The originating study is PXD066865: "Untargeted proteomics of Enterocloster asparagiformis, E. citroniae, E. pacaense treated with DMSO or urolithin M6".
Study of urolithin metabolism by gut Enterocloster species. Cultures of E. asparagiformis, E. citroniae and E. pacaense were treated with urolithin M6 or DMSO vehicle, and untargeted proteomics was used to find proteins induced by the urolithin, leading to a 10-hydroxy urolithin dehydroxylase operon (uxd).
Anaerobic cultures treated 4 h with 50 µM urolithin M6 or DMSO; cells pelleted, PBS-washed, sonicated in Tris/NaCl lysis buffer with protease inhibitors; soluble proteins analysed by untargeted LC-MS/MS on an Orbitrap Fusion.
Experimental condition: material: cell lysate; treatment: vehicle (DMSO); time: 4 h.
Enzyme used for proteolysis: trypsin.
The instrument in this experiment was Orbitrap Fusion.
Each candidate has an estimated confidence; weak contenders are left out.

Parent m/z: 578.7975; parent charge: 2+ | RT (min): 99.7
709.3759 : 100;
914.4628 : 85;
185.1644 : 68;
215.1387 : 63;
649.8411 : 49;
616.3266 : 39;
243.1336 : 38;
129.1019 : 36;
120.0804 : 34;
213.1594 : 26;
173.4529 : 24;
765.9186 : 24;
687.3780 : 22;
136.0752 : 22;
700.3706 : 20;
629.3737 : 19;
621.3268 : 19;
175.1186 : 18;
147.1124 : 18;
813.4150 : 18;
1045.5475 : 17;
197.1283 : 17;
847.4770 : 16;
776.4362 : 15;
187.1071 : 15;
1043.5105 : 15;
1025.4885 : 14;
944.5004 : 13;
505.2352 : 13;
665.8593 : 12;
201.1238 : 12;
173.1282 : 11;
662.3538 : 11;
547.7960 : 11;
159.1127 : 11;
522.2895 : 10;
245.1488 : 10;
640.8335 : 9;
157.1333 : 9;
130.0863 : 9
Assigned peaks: 120.08 immonium F; 129.10 y1-18; 130.09 y1-17; 136.08 immonium Y; 147.11 y1; 215.14 a2; 243.13 b2; 522.29 y4; 813.42 y6; 914.46 y7; 1025.49 y8-18; 1043.51 y8
Top candidate: LETYQDFLK
How sure: high, 99%
PTMs: none; Mass error: -0.6 ppm; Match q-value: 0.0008; Source protein: Thiamine pyrophosphate-dependent enzyme (WMQ36_13755, A0ABV1D6K8); Residues: 189-197; Organism: Enterocloster hominis; Precursor neutral mass: 1155.580 Da